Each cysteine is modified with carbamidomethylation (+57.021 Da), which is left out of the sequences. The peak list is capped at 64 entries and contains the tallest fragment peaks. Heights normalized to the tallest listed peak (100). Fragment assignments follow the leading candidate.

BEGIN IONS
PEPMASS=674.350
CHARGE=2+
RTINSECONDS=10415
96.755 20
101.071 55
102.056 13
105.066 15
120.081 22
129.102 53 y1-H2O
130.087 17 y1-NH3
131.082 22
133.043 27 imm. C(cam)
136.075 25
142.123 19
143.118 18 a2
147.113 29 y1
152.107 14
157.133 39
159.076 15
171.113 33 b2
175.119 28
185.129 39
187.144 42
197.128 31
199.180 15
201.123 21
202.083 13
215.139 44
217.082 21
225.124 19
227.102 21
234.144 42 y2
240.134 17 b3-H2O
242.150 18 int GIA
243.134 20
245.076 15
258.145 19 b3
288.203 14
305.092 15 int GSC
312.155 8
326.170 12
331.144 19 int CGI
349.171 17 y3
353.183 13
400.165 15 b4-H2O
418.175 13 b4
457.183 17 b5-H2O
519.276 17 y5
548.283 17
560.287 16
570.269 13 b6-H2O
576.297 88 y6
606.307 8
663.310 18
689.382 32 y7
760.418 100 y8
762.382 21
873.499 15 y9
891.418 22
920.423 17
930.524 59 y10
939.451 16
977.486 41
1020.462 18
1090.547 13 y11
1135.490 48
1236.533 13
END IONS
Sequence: LGSCGIAIGGLDSK
Assignment confidence: 99%
Not ruled out: none close
Chemical formula: C56H98N16O20S
Backbone bonds with an ion: 11 of 13
Protein match: long-chain-fatty-acid--CoA ligase (TRIADDRAFT_49993, B3RRR3)
Measured neutral mass: 1346.685 Da
Residues the ladder does not order: L1-G2, G10-L11

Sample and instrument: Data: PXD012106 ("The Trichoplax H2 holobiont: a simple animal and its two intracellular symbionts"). Biological source: Trichoplax sp. H2. Sample details: material: whole animals. Peptides were produced with trypsin as the protease. MS instrument: Q Exactive | fragmentation: HCD.